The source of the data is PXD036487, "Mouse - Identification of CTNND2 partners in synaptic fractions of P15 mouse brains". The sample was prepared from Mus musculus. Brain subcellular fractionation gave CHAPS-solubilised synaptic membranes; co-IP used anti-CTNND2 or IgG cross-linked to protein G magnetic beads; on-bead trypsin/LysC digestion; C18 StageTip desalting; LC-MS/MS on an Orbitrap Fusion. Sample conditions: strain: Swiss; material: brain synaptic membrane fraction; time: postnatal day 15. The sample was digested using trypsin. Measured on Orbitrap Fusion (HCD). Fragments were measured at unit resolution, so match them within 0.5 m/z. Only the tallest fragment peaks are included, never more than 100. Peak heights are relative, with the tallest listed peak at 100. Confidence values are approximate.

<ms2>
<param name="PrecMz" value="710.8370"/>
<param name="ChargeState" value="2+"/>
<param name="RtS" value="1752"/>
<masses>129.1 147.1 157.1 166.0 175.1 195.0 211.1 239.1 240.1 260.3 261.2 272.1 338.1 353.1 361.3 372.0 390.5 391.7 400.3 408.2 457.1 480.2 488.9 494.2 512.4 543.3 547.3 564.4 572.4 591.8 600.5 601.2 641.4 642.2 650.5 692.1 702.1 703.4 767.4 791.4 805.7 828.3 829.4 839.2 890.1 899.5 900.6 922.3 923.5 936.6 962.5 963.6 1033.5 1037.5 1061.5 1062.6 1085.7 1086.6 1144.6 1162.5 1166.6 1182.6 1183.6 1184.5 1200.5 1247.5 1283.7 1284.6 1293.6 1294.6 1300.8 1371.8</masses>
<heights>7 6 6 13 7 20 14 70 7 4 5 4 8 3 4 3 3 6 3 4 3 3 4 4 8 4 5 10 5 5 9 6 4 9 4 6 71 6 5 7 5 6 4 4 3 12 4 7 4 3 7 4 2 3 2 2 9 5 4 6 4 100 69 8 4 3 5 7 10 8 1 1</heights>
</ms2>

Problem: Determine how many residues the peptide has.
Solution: 11 amino acid residues.

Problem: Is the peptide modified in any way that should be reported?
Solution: None to report.

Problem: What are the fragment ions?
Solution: 175.1 (y1 +R), 338.1 (y2 +Y), 564.4 (y4 +PE), 791.4 (y6 +VQ), 1085.7 (y8 +YM), 543.3 (y8^2), 1182.6 (y9 +P), 591.8 (y9^2), 1283.7 (y10 +T), 642.2 (y10^2), 239.1 (b2 +HT), 157.1 (y1-H2O), 547.3 (y4-NH3), 211.1 (a2), 702.1 (p-H2O^2), 1086.6 (y8 iso1), 1183.6 (y9 iso1)

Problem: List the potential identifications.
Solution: HTPYMVQPEYR
Probability correct: 0.99
Alternatives: none close

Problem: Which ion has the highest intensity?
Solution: m/z: 1182.6 | Ion: y9 | Description: the last 9 residues (PYMVQPEYR), charge 1+

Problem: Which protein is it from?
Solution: LIM domain-binding protein 2 (Ldb2, O55203), residues 21 to 31.